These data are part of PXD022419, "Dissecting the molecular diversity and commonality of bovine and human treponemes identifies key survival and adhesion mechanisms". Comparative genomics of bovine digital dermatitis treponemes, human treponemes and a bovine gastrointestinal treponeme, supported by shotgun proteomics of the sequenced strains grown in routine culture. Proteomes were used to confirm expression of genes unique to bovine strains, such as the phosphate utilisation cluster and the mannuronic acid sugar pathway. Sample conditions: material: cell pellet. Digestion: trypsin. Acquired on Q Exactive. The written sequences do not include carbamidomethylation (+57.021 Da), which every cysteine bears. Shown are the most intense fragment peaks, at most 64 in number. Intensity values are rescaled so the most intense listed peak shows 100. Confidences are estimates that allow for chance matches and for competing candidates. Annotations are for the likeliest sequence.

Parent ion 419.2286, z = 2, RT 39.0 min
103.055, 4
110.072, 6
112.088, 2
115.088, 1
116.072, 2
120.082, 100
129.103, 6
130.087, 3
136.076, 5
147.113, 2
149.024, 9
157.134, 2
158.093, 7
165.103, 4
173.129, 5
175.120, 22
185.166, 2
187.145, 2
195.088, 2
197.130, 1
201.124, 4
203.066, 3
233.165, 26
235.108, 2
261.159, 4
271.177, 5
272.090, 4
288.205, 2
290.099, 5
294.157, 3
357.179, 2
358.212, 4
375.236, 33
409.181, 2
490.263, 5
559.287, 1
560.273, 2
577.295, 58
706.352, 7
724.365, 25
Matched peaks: 175.120 [y1 +R], 288.205 [y2 +L], 375.236 [y3 +S], 490.263 [y4 +D], 577.295 [y5 +S], 724.365 [y6 +F], 261.159 [b2 +LF], 158.093 [y1-NH3], 271.177 [y2-NH3], 358.212 [y3-NH3], 559.287 [y5-H2O], 560.273 [y5-NH3], 706.352 [y6-H2O], 233.165 [a2], 173.129 [internal SL-CO], 201.124 [internal SL], 203.066 [internal SD], 235.108 [internal FS], 272.090 [internal SDS-H2O], 290.099 [internal SDS], 112.088 [R-NH3 immonium], 120.082 [F immonium]
Plausible peptides:
#1 LFSDSLR: 99%
Calculated monoisotopic mass: 836.4392 Da
Share of listed intensity explained: 85%
Bond coverage: 6 of 6
Neutral mass: 836.443 Da
Residues the ladder does not order: none